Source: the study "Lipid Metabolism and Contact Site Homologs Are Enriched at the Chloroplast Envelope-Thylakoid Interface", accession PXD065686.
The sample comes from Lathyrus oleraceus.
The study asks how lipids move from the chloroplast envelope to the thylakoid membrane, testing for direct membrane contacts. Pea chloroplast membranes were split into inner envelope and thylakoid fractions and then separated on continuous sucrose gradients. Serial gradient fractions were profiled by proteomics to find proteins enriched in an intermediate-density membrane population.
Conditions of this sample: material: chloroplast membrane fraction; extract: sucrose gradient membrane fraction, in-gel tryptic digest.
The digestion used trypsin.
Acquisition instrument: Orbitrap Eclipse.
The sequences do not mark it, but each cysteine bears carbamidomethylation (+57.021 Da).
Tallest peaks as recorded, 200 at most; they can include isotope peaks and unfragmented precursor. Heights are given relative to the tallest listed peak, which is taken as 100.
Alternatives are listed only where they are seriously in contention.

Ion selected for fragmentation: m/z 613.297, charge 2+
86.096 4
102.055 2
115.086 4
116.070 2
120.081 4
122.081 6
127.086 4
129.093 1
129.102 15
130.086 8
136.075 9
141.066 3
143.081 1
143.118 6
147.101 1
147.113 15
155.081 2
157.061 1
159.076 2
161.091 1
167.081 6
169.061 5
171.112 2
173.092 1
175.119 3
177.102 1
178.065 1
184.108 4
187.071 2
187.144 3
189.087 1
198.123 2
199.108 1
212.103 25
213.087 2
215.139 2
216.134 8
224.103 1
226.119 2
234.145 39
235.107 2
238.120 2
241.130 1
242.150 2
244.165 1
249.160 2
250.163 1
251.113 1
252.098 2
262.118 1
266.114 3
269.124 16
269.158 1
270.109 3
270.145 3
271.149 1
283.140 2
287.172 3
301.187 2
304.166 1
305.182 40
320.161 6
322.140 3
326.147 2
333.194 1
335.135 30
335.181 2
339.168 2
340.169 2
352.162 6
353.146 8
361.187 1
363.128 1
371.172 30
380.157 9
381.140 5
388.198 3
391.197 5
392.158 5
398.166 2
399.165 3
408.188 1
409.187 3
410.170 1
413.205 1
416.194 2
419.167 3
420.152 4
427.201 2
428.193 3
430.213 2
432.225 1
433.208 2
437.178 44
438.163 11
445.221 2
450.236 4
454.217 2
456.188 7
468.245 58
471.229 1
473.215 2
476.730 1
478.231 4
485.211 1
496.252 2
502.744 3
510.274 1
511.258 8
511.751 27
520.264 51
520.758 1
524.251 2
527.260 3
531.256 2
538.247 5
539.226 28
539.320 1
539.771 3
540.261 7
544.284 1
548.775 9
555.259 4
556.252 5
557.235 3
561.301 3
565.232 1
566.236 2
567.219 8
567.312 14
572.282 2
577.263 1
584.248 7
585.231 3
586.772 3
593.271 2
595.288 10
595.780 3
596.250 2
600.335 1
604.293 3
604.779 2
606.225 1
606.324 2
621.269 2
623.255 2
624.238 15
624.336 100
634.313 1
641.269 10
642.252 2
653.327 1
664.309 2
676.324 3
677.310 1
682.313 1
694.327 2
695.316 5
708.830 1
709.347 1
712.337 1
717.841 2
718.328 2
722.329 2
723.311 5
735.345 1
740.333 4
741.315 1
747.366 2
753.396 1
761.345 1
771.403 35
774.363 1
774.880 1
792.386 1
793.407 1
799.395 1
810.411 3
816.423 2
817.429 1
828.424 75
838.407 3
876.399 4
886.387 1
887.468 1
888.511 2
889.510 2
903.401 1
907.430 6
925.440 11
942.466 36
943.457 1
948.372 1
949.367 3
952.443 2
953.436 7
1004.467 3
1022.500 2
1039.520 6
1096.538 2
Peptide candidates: {"EGPNGFGVYASK": "very high, 99%"}
PTMs: none; Elemental formula: C55H80N14O18; Share of listed intensity explained: 65%; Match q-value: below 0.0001; Species: Pisum sativum
Peaks accounted for: [(102.055, "a1"), (120.081, "imm F"), (127.086, "int. GP-CO"), (129.102, "y1-H2O"), (130.086, "y1-NH3"), (136.075, "imm Y"), (147.113, "y1"), (155.081, "int. GP"), (159.076, "a2"), (169.061, "b2-H2O"), (184.108, "int. PN-CO"), (187.071, "b2"), (212.103, "int. PN"), (216.134, "y2-H2O"), (234.145, "y2"), (235.107, "int. YA"), (262.118, "int. GFG"), (266.114, "b3-H2O"), (269.124, "int. GPN"), (287.172, "y3-H2O"), (304.166, "int. FGV"), (305.182, "y3"), (320.161, "int. GVY"), (322.140, "int. YAS"), (326.147, "int. GPNG"), (361.187, "int. GFGV"), (380.157, "b4-H2O"), (381.140, "b4-NH3"), (391.197, "int. GVYA"), (398.166, "b4"), (416.194, "int. PNGF"), (437.178, "b5-H2O"), (438.163, "b5-NH3"), (450.236, "y4-H2O"), (468.245, "y4"), (473.215, "int. PNGFG"), (511.258, "y10-H2O++"), (511.751, "y10-NH3++"), (520.264, "y10++"), (539.771, "y11-H2O++"), (540.261, "y11-NH3++"), (548.775, "y11++"), (567.312, "y5"), (572.282, "int. PNGFGV"), (584.248, "b6-H2O"), (585.231, "b6-NH3"), (604.293, "precursor-H2O++"), (604.779, "precursor-NH3++"), (606.324, "y6-H2O"), (624.336, "y6"), (641.269, "b7-H2O"), (642.252, "b7-NH3"), (740.333, "b8-H2O"), (741.315, "b8-NH3"), (753.396, "y7-H2O"), (771.403, "y7"), (810.411, "y8-H2O"), (828.424, "y8"), (903.401, "b9-H2O"), (925.440, "y9-NH3"), (942.466, "y9"), (1022.500, "y10-NH3"), (1039.520, "y10"), (1096.538, "y11")]